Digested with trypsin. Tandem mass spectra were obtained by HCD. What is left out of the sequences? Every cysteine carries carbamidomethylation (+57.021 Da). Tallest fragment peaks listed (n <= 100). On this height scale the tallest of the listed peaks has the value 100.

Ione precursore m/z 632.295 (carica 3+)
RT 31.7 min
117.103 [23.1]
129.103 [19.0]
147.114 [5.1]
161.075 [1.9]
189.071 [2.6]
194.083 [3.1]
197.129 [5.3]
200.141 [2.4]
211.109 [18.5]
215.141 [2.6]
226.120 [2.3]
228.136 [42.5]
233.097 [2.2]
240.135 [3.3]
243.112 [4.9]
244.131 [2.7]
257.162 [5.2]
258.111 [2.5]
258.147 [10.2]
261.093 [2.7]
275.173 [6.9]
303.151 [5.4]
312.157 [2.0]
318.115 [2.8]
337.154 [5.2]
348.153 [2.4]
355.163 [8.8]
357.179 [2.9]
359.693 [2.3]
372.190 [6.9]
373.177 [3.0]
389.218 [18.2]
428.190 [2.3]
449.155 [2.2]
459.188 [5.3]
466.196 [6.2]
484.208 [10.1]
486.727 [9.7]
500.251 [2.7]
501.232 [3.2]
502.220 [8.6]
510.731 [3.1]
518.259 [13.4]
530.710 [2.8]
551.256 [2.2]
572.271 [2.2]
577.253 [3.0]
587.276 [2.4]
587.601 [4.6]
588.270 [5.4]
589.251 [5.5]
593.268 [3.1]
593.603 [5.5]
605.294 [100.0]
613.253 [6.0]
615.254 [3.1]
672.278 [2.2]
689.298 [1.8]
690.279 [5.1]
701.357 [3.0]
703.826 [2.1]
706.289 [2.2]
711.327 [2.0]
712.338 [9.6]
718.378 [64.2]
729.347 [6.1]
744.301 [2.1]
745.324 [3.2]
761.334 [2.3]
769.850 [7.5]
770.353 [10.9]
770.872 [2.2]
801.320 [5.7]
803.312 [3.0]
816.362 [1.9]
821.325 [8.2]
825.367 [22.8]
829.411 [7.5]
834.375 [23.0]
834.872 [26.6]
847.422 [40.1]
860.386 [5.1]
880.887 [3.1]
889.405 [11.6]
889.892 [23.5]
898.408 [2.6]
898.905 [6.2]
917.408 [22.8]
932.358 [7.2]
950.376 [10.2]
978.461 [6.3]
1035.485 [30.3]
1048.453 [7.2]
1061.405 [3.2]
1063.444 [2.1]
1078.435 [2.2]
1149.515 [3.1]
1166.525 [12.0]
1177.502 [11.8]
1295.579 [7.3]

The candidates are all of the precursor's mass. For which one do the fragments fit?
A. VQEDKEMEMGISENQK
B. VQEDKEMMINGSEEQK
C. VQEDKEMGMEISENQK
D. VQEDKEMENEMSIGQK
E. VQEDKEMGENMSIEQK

C
The b and y ions that match come to 22 for A, 13 for B, 25 for C, 13 for D and 15 for E.

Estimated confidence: confident, 99%
Explained peaks:
- y1, 147.114
- y2, 275.173
- y3, 389.218
- y4, 518.259
- y5, 605.294
- y5++, 303.151
- y6, 718.378
- y6++, 359.693
- y7, 847.422
- y8, 978.461
- y9, 1035.485
- y10, 1166.525
- y11, 1295.579
- y12++, 712.338
- y13++, 769.850
- y14++, 834.375
- y15++, 898.408
- b2, 228.136
- b3, 357.179
- b6, 729.347
- b7, 860.386
- b8, 917.408
- b9, 1048.453
- b10, 1177.502
- b10++, 589.251
- y1-H2O, 129.103
- y2-H2O, 257.162
- y2-NH3, 258.147
- y3-NH3, 372.190
- y4-H2O, 500.251
- y4-NH3, 501.232
- y5-NH3, 588.270
- y6-NH3, 701.357
- y7-H2O, 829.411
- y12-NH3++, 703.826
- y13-NH3++, 761.334
- y14-H2O++, 825.367
- y15-H2O++, 889.405
- y15-NH3++, 889.892
- b2-NH3, 211.109
- b13-NH3++, 745.324
- a2, 200.141
- MG-CO internal, 161.075
- MG internal, 189.071
- EM-CO internal, 233.097
- NQ internal, 243.112
- DK internal, 244.131
- QE internal, 258.111
- EM internal, 261.093
- EMG internal, 318.115
- EDK-H2O internal, 355.163
- EDK internal, 373.177
- EMGM internal, 449.155
- SENQ internal, 459.188
- EDKE internal, 502.220
- y13++ iso1, 770.353
- y14++ iso1, 834.872